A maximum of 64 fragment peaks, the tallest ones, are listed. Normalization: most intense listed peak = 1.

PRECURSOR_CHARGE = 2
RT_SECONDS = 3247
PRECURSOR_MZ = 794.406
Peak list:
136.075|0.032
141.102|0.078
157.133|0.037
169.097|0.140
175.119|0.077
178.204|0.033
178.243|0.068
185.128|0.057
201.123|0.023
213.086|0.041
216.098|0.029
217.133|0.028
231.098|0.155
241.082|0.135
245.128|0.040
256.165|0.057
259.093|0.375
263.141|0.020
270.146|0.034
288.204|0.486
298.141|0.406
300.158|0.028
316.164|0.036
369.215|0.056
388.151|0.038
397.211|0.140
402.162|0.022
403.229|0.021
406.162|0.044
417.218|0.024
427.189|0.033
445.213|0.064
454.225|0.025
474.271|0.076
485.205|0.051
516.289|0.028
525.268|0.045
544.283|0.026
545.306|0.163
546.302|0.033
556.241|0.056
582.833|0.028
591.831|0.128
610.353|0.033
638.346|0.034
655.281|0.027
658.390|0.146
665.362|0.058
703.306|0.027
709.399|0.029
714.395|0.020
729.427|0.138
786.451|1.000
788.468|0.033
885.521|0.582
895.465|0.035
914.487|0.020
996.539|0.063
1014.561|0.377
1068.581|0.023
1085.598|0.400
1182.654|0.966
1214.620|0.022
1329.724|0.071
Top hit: EEFPAEVGALAADLR
Certainty: 99%
Explained intensity: 89% | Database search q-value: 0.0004 | Measured neutral mass: 1586.797 Da | Order taken from the database: none
Assigned peaks: 175.119 y1 | 288.204 y2 | 403.229 y3 | 474.271 y4 | 545.306 y5 | 658.390 y6 | 729.427 y7 | 786.451 y8 | 885.521 y9 | 1014.561 y10 | 1085.598 y11 | 1182.654 y12 | 591.831 y12 2+ | 1329.724 y13 | 665.362 y13 2+ | 259.093 b2 | 406.162 b3 | 996.539 y10-H2O | 1068.581 y11-NH3 | 241.082 b2-H2O | 388.151 b3-H2O | 485.205 b4-H2O | 556.241 b5-H2O | 231.098 a2 | 141.102 internal PA-CO | 157.133 internal AL-CO | 169.097 internal PA | 185.128 internal AL | 217.133 internal FP-CO | 245.128 internal FP | 256.165 internal ALA | 298.141 internal PAE | 300.158 internal AEV | 316.164 internal FPA | 397.211 internal PAEV | 445.213 internal EFPA | 525.268 internal PAEVGA

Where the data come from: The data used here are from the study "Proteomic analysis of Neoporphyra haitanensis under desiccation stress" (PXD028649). The material is from Pyropia haitanensis. Conditions of this sample: material: thalli; treatment: desiccation to 5% relative water content. Proteolytic enzyme: trypsin. Recorded with HCD fragmentation (instrument: Orbitrap Fusion Lumos).